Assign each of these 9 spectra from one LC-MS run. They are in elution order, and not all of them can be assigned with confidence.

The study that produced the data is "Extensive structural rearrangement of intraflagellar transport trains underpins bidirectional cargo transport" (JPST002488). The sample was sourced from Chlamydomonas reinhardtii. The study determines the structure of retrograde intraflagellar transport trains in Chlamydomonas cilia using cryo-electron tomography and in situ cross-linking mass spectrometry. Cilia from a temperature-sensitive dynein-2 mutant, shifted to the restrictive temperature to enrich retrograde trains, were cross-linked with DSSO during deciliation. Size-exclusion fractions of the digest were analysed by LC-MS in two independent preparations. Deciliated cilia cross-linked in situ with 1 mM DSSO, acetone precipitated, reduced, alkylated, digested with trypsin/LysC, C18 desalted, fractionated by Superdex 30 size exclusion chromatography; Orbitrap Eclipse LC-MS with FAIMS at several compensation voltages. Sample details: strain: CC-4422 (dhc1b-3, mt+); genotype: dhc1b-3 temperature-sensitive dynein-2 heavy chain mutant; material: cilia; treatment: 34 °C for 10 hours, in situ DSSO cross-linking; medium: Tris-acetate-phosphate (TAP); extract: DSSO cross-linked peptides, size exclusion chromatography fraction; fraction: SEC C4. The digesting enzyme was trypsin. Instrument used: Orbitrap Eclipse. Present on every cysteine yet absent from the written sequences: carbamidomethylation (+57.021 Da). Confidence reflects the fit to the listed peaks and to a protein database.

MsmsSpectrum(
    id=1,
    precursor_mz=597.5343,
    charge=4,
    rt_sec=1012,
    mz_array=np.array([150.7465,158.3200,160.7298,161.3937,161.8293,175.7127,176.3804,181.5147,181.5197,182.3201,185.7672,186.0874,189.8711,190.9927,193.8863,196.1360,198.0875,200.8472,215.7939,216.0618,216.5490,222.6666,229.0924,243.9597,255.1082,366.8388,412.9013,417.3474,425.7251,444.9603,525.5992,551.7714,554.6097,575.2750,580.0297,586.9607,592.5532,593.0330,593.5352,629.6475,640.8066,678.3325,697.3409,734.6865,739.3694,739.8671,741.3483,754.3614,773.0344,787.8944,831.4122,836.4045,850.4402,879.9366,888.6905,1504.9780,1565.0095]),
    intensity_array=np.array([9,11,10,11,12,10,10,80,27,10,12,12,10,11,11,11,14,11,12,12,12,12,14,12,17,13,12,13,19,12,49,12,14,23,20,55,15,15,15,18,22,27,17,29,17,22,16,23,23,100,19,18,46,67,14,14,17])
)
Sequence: AGGGGGGSGAPSPPHQQHPYGSITGR (prob. 90%)
Protein match: Uncharacterized protein (CHLRE_11g479550v5, A0A2K3D8K9); Observed mass: 2386.108 Da
Ions assigned: {"b3": 186.09, "int GGGG": 229.09, "y8++": 425.73, "y14+++": 525.60, "y15+++": 554.61, "y16+++": 586.96, "p-H2O++++": 593.03, "y18+++": 629.65, "y23+++": 734.69, "y13++": 739.37, "y13++ iso1": 739.87, "y14++": 787.89, "y15++": 831.41, "y8": 850.44, "y16++": 879.94}

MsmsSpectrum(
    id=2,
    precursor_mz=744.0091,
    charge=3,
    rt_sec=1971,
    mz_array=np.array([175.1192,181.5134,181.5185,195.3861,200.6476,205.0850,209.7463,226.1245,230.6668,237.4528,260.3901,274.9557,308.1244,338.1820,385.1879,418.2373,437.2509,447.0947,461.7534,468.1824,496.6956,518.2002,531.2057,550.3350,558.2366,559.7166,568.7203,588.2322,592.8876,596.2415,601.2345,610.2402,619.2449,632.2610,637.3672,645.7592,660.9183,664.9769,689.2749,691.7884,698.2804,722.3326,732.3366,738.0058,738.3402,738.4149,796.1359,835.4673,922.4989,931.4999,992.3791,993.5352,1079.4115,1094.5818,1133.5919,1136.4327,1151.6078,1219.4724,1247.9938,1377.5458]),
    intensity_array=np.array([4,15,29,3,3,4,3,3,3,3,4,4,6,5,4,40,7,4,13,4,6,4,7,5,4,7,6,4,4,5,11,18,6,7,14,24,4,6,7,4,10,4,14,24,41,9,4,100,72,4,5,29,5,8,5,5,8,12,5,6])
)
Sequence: YGSGGGGNGGGGGGSGTASPTSLVYR (prob. 99%)
Protein match: Uncharacterized protein (CHLRE_04g228550v5, A0A2K3DUU5); Observed mass: 2229.005 Da
Ions assigned: {"y1": 175.12, "b3": 308.12, "y2": 338.18, "y7++": 418.24, "y3": 437.25, "y8++": 461.75, "b7-H2O": 518.20, "y4": 550.34, "y5": 637.37, "p-H2O+++": 738.01, "p-NH3+++": 738.34, "y6": 738.41, "y7": 835.47, "y8": 922.50, "b14": 992.38, "y9": 993.54, "b15": 1079.41, "y10": 1094.58, "y11-H2O": 1133.59, "b16": 1136.43, "y11": 1151.61, "b17-H2O": 1219.47, "b19-H2O": 1377.55}

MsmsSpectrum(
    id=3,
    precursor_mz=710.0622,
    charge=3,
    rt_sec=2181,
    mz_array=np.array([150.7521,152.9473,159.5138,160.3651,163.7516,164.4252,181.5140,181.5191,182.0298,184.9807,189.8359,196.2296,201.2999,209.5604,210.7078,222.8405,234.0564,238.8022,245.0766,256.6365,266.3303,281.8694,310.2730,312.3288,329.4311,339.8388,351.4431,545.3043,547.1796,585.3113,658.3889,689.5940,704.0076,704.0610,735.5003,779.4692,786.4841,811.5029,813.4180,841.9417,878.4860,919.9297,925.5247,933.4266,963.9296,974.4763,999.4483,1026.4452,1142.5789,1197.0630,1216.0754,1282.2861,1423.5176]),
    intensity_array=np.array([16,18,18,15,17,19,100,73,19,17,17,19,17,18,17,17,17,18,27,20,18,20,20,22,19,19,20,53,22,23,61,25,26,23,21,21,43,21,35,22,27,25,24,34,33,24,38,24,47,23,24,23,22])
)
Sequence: RTGAAQVETLDSLKLTAPTR (prob. 90%)
Protein match: Cilia- and flagella-associated protein 45 (CFAP45, A8I9E8); Observed mass: 2127.165 Da
Ions assigned: {"y5": 545.30, "b6": 585.31, "y6": 658.39, "p-H2O+++": 704.06, "y7": 786.48, "b8": 813.42, "b17++": 878.49, "b11": 1142.58}

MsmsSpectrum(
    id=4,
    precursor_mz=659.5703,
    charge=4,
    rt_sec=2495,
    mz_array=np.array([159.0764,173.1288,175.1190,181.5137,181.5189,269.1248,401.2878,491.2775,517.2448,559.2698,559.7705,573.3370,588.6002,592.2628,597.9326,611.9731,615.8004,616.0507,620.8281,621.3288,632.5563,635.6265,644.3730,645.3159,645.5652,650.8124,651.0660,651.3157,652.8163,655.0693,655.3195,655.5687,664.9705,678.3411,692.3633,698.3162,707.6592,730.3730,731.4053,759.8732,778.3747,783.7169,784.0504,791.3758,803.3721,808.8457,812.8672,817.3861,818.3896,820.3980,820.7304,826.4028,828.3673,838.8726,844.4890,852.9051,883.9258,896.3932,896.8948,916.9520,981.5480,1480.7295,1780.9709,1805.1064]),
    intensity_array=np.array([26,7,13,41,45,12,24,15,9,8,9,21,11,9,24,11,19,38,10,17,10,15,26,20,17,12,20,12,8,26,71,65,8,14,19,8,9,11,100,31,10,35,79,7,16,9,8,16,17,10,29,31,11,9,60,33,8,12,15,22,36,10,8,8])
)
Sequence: GTQCDKIKADYDCVHLSAGDLLR (prob. 99%)
Observed mass: 2634.252 Da
Ions assigned: {"b2": 159.08, "y1": 175.12, "b3-H2O": 269.12, "y3": 401.29, "y9++": 491.28, "int CDKI": 517.24, "b10++": 559.27, "b10++ iso1": 559.77, "y5": 573.34, "b15+++": 597.93, "y11++": 620.83, "b16+++": 635.63, "y6": 644.37, "y22++++": 645.32, "y22++++ iso1": 645.57, "p-H2O++++": 655.07, "p-NH3++++": 655.32, "p-NH3++++ iso1": 655.57, "y12++": 678.34, "b12++": 698.32, "y19+++": 730.37, "y7": 731.41, "y13++": 759.87, "y20+++": 783.72, "y20+++ iso1": 784.05, "b7": 803.37, "y14++": 817.39, "y21+++": 826.40, "y8": 844.49, "y15++": 852.91, "b15++": 896.39, "b15++ iso1": 896.89, "y16++": 916.95, "y9": 981.55}

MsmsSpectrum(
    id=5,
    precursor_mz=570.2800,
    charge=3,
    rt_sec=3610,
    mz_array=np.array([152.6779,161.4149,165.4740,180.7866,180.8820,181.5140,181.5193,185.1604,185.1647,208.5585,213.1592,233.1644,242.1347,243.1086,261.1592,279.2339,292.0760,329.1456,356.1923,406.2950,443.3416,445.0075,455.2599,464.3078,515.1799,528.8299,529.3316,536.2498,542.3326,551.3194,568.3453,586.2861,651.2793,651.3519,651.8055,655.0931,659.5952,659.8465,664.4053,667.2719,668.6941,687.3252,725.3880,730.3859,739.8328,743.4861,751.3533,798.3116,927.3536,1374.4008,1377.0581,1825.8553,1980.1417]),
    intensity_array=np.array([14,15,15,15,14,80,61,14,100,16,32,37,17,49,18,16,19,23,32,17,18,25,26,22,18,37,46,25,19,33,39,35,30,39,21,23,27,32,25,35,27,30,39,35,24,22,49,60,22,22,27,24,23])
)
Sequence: VLNQLLTEM[Oxidation]DGMNSK (prob. 90%) / VLNQLLTEMDGM[Oxidation]NSK (prob. 10%)
These differ only in where the modification sits.
Protein match: Uncharacterized protein (CHLRE_06g269950v5, A8HW56); Observed mass: 1707.818 Da
Ions assigned under the best match: {"a2": 185.16, "b2": 213.16, "int LNQ": 356.19, "b4": 455.26, "y5": 536.25, "b5-NH3": 551.32, "b5": 568.35, "y6": 651.28, "b6-NH3": 664.41, "y13-H2O++": 739.83, "y7": 798.31, "y8": 927.35}

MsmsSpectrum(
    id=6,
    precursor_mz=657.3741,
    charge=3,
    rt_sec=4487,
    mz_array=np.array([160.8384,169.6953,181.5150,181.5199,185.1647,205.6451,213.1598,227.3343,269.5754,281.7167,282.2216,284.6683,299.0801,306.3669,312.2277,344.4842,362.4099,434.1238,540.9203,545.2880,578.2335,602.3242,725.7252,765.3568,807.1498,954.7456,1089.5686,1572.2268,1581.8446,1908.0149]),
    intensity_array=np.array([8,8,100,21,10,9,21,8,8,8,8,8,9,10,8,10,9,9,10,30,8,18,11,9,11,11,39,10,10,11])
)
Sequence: VLVLGATNLPYNLDQAIR (prob. 60%)
Observed mass: 1969.100 Da
Ions assigned: {"a2": 185.16, "b2": 213.16, "b3": 312.23, "y9++": 545.29, "y5": 602.32, "y9": 1089.57}

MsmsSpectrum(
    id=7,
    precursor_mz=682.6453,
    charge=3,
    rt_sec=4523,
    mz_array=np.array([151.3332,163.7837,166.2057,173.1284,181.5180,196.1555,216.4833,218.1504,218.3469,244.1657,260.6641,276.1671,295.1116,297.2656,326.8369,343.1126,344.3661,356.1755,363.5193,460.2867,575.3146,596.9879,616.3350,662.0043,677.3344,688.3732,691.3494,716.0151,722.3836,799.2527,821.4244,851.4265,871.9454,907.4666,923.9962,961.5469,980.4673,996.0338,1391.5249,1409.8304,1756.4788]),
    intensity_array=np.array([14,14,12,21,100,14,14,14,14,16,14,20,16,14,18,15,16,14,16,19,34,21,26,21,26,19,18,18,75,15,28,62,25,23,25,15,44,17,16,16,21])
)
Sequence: FM[Oxidation]LWDTAGQEEFDAITR (prob. 90%)
Protein match: Uncharacterized protein (CHLRE_06g262850v5, A8HX77); Observed mass: 2044.914 Da
Ions assigned: {"y2": 276.17, "b2": 295.11, "y4": 460.29, "y5": 575.31, "y6": 722.38, "y7": 851.43, "y8": 980.47}

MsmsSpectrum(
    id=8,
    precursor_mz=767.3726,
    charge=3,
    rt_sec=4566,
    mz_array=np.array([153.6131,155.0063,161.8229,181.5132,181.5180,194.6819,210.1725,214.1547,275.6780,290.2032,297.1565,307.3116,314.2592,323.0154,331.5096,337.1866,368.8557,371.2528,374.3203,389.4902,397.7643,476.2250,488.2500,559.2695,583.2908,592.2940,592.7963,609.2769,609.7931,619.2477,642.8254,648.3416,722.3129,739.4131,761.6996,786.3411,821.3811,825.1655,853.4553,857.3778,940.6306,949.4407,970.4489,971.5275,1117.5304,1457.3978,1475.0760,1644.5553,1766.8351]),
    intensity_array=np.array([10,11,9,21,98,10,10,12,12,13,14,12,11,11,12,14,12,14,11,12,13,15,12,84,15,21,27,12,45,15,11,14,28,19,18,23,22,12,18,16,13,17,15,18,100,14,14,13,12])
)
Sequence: QIGMFSFTGLTPAQVDNMTNK (prob. 90%)
Protein match: Aspartate aminotransferase (CHLRE_02g097900v5, A8I263); Observed mass: 2299.096 Da
Ions assigned: {"a2": 214.15, "int PAQ": 297.16, "y10++": 559.27, "y11++": 609.79, "y6": 722.31, "p-NH3+++": 761.70, "y7": 821.38, "y8": 949.44, "y10": 1117.53}

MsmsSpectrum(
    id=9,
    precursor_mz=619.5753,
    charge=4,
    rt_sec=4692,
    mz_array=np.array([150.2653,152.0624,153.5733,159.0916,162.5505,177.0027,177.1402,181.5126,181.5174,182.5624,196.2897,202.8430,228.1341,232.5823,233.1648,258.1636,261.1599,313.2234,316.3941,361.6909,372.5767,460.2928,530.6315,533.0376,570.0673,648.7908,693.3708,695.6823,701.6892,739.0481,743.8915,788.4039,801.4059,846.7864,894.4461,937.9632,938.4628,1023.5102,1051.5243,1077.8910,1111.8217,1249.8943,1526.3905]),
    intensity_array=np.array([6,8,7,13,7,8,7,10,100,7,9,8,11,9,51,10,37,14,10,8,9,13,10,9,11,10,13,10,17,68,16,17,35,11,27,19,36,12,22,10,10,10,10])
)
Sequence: LFLGGLSWDTTEEKLKEYFAK (prob. 90%)
Protein match: RRM domain-containing protein (CHLRE_12g560300v5, A0A2K3D5I3); Observed mass: 2474.272 Da
Ions assigned: {"imm. W": 159.09, "int LGG": 228.13, "a2": 233.16, "b2": 261.16, "y11++": 693.37, "y19+++": 739.05, "y12++": 743.89, "y13++": 801.41, "y14++": 894.45, "y15++": 937.96, "y15++ iso1": 938.46, "y18++": 1051.52}